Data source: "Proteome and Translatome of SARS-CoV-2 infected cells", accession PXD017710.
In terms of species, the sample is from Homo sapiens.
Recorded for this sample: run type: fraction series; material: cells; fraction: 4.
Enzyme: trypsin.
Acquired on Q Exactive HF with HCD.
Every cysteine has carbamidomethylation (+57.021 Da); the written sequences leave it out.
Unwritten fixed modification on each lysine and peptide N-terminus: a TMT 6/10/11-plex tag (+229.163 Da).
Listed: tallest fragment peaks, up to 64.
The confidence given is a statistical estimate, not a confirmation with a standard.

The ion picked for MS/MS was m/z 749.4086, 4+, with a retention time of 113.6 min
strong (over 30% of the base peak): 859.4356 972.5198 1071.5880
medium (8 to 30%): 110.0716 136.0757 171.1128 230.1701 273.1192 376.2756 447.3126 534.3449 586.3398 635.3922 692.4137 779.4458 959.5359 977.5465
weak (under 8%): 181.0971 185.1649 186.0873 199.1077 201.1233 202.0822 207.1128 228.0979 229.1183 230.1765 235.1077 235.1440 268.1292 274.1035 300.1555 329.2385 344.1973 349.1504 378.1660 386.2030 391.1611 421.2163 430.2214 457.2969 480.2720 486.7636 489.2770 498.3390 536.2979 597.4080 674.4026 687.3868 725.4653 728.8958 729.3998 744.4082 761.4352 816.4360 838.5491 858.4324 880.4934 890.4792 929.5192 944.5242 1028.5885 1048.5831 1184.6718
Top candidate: VQETGDIVISNAYVDLAPTSGTSAK
Posterior probability: 0.99
Molecular formula: C125[13C]8H218N30[15N]2O45 | Error: +3.0 ppm | Intensity explained: 82% | Bonds covered: 18 of 24 | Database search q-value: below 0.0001 | Protein: Peroxisomal multifunctional enzyme type 2 (HSD17B4, P51659) | Location: 590-614 | Taxon: Homo sapiens | Precursor neutral mass: 2993.605 Da
Peak assignments:
376.28,y_1
447.31,y_2
534.34,y_3
635.39,y_4
692.41,y_5
779.45,y_6
880.49,y_7
977.55,y_8
489.28,y_8^2
1048.58,y_9
329.24,b_1
457.30,b_2
586.34,b_3
687.39,b_4
744.41,b_5
859.44,b_6
972.52,b_7
1071.59,b_8
1184.67,b_9
674.40,y_5-H2O
761.44,y_6-H2O
959.54,y_8-H2O
480.27,y_8-H2O^2
944.52,a_7
171.11,internal PT-CO
181.10,internal PT-H2O
186.09,internal NA
199.11,internal PT
201.12,internal IS
202.08,internal SN
207.11,internal AY-CO
229.12,internal DI
235.11,internal AY
273.12,internal SNA
274.10,internal TGD
300.16,internal DLA
349.15,internal NAY
378.17,internal YVD
386.20,internal ISNA
136.08,immonium Y
230.17,tag ion